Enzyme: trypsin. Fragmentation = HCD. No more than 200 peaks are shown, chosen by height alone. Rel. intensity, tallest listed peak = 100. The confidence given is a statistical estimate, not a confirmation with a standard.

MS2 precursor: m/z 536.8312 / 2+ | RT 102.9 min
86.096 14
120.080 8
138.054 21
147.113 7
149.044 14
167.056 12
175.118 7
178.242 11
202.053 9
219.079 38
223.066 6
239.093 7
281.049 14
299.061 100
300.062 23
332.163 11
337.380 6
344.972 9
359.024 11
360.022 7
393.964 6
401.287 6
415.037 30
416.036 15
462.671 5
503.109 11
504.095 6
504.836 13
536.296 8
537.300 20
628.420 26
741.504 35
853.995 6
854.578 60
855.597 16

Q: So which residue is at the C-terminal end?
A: R, that is, arginine.

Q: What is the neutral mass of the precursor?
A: Subtract 1.00728 from the m/z and multiply the result by 2: 1071.648 Da.

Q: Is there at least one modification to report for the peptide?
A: Yes, as follows: oxidation on M2.

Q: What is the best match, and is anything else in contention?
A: AM(ox)LINLILR - high, 99%

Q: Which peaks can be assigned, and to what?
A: Imm-L/I = 86.096; y1 = 175.118; b2 = 219.079; b3 = 332.163; y3 = 401.287; y5 = 628.420; y6 = 741.504; y7 = 854.578

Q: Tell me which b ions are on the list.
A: b2 and b3.